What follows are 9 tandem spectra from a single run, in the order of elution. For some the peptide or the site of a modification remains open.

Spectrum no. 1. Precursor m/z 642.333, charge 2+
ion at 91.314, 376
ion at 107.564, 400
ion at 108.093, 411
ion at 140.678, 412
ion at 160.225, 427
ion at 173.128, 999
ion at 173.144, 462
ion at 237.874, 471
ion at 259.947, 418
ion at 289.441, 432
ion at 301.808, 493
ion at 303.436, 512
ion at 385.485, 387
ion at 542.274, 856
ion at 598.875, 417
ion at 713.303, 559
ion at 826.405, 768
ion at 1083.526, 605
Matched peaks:
- 173.128: a2
- 542.274: y9^2
- 826.405: y7
- 1083.526: y9
Matches: {"TVKEIHEENGK": "60%", "other": "40%"}
Precursor neutral mass: 1282.651 Da

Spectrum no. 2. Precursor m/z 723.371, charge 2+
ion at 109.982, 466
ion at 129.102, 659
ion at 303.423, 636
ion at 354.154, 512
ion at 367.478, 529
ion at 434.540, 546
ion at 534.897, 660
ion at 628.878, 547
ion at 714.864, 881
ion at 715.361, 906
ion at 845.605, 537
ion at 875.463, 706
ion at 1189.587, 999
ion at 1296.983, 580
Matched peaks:
- 1189.587: y11
- 715.361: prec-17^2 M+1
- 714.864: prec-17^2
- 875.463: y8
Matches: {"KQAQDSVKEEAGR": "60%", "other": "40%"}
Precursor neutral mass: 1444.727 Da

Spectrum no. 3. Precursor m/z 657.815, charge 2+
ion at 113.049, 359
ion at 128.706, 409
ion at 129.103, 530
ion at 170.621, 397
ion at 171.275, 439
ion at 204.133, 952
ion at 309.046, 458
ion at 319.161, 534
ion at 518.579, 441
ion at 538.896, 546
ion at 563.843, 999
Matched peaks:
- 204.133: y2
- 319.161: y3
- 129.103: y1-18
Matches: {"KGEHHYIMDGK": "60%", "other": "40%"}
Precursor neutral mass: 1313.615 Da

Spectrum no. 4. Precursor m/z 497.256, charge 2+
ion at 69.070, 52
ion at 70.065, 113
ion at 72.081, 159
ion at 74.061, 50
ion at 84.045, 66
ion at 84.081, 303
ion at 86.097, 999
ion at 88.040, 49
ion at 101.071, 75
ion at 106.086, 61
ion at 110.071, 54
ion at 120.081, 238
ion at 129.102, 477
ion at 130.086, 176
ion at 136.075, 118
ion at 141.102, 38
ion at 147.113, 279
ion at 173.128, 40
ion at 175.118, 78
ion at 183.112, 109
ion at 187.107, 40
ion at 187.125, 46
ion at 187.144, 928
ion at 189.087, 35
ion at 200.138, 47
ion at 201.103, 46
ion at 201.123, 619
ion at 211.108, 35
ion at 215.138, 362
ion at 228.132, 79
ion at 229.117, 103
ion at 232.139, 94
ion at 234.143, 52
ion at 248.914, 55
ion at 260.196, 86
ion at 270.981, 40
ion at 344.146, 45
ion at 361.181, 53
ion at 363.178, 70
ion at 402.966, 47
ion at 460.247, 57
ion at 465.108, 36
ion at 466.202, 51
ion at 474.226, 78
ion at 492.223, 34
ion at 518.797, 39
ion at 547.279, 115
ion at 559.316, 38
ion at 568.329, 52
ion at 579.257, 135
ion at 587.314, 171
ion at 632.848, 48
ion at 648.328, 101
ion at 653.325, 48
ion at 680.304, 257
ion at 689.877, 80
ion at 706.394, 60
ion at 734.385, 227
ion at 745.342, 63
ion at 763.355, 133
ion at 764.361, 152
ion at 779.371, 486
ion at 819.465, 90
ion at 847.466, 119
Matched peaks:
- 86.097: L/I immonium
- 187.144: a2
- 201.123: VT internal
- 779.371: y7
- 215.138: b2
- 680.304: y6
- 72.081: V immonium
- 579.257: y5
- 183.112: VT-18 internal
- 232.139: y2
- 175.118: y1
- 363.178: y3
- 84.045: E-18 immonium
- 74.061: a1
- 173.128: VT-28 internal
- 189.087: TS internal
- 492.223: y4
Matches: {"TIVTSEMGR": "99%"}
Precursor neutral mass: 992.497 Da
Likely also present: DLDTSVEGR, charge 2, m/z 496.24; its peaks: b2 229.117, b3 344.146, y3 361.181, y4 460.247, y5 547.279, y6 648.328, y7 763.355

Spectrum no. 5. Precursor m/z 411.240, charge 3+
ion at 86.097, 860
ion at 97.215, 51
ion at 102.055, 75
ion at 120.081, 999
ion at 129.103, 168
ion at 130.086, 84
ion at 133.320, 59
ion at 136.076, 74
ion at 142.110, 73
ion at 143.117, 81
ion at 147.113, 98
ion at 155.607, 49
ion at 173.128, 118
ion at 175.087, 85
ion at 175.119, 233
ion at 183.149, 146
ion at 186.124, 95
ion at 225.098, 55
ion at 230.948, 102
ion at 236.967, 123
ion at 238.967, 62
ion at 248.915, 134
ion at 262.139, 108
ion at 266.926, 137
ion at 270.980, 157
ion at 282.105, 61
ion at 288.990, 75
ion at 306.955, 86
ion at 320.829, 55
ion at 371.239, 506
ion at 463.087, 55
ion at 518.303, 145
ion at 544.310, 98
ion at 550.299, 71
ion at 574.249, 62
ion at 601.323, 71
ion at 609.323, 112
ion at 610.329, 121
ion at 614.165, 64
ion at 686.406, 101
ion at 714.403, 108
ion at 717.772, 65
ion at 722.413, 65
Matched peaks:
- 120.081: F immonium
- 86.097: L/I immonium
- 371.239: y3
- 175.119: y1
- 518.303: y4
- 714.403: b6
- 686.406: a6
- 186.124: y3^2
- 102.055: E immonium
- 601.323: b5
Matches: {"KIETELFPVR": "90%"}
Precursor neutral mass: 1230.698 Da

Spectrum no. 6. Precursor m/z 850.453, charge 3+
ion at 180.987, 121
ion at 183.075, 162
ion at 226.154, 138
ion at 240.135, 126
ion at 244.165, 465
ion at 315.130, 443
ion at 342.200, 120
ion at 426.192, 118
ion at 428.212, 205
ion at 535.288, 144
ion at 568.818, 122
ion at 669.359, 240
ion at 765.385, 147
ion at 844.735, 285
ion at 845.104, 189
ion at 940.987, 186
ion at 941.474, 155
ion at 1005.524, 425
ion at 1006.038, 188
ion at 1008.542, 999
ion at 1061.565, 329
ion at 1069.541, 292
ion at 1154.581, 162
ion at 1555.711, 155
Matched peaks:
- 1008.542: y9
- 244.165: y2
- 315.130: b3
- 1061.565: y19^2
- 669.359: y6
- 428.212: b4
- 940.987: b17^2
- 183.075: b2-17
- 226.154: y2-18
- 568.818: y10^2
- 342.200: DIL internal
Matches: {"AQDILKELENTGTKPELPAQEPK": "90%"}
Precursor neutral mass: 2548.337 Da

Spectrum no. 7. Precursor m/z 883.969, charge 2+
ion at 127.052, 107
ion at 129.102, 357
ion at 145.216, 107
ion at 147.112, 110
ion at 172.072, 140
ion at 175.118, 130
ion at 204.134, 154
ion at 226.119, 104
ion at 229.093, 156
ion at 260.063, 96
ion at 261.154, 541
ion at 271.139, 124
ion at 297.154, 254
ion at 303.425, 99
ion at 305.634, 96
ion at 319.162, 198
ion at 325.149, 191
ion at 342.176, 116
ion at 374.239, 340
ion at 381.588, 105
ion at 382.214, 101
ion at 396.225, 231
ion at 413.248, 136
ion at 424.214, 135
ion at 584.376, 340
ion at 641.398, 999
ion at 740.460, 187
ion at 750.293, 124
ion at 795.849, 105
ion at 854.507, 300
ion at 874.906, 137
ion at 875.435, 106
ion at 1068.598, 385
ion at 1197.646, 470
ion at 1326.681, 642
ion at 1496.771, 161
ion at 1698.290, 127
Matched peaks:
- 641.398: y6
- 1326.681: y12
- 261.154: y2
- 1197.646: y11
- 1068.598: y10
- 129.102: a2
- 584.376: y5
- 374.239: y3
- 854.507: y8
- 740.460: y7
- 1496.771: y14
- 229.093: GNG internal
- 172.072: GN internal
- 424.214: b5-17
- 271.139: b3
- 342.176: GNGL internal
- 147.112: y1
Matches: {"VGNGLEEDVNVGPIINK": "99%"}
Precursor neutral mass: 1765.923 Da

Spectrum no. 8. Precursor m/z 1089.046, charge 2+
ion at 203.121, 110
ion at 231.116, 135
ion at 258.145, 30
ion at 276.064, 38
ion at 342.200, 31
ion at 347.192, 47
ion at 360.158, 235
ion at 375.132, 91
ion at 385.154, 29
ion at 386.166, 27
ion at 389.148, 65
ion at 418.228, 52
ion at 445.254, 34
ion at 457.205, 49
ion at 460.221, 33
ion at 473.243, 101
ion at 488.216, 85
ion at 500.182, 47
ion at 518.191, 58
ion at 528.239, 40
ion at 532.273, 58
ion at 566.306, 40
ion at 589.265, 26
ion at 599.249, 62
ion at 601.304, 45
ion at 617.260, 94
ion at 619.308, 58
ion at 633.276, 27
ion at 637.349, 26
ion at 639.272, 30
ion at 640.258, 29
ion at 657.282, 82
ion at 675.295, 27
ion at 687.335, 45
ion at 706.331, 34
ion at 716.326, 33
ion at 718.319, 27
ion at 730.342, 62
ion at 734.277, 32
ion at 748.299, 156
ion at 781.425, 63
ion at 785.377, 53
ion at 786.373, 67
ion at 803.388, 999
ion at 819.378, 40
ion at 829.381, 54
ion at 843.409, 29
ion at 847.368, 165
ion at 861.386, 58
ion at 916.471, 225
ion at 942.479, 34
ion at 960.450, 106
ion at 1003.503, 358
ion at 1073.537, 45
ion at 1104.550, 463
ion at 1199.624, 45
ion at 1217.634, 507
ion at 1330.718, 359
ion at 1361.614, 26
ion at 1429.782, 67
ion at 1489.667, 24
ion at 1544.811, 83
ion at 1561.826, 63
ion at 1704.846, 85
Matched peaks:
- 803.388: y8
- 1217.634: y12
- 1104.550: y11
- 1330.718: y13
- 1003.503: y10
- 360.158: b3
- 916.471: y9
- 847.368: b7
- 748.299: b6
- 231.116: b2
- 203.121: a2
- 960.450: b8
- 473.243: b4
- 375.132: C(+57.02)DV internal
- 488.216: LC(+57.02)DV internal
- 1704.846: y16
- 1544.811: y15
- 1429.782: y14
- 389.148: LC(+57.02)D internal
- 619.308: y6
- 532.273: y5
- 518.191: ELC(+57.02)D internal
- 785.377: y8-18
- 418.228: y4
- 457.205: PSSNA internal
- 347.192: y3
- 1199.624: y12-18
- 1073.537: b9
- 528.239: PSSNAA internal
- 819.378: a7
- 276.064: C(+57.02)D internal
- 706.331: y7
- 342.200: VEL internal
- 258.145: y2-18
- 633.276: b5
- 386.166: PSSN internal
Matches: {"MVELC(+57.02)DVILTSLPSSNAAEK": "99%"}
Precursor neutral mass: 2176.077 Da

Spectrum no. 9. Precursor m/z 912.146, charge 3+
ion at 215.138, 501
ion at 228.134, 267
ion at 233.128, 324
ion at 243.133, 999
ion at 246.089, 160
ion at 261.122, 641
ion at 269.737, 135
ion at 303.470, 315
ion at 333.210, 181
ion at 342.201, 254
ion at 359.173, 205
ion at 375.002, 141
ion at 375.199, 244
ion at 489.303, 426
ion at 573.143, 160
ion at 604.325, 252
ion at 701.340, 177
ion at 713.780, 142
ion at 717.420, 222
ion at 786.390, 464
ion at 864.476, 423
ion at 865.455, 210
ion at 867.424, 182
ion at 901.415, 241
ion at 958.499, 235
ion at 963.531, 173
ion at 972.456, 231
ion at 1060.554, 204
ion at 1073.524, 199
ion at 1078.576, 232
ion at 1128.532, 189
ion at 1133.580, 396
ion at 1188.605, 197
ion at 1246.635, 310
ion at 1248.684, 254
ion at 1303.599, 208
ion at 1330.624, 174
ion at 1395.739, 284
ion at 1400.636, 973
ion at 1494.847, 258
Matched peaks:
- 243.133: b2
- 215.138: a2
- 489.303: y5
- 864.476: y8
- 1246.635: y23^2
- 1395.739: y13
- 228.134: VQ internal
- 1494.847: y14
- 1248.684: y12
- 342.201: b3
- 604.325: y6
- 375.199: VQF internal
- 1078.576: y10
- 717.420: y7
- 1060.554: y10-18
- 1188.605: y22-17^2
- 333.210: y3
Matches: {"IEVQFAGLNHMVFGLDVFLDGVSVK": "90%"}
Precursor neutral mass: 2733.416 Da

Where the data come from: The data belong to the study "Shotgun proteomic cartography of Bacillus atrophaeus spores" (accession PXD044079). Sample species: Bacillus atrophaeus ATCC 9372. Shotgun proteomics was used to catalogue the proteome of Bacillus atrophaeus spores, a biological indicator used to test decontamination procedures. Four spore protein samples were analysed. The protein sample was treated with trypsin for digestion. Mass spectrometer used: Q Exactive HF.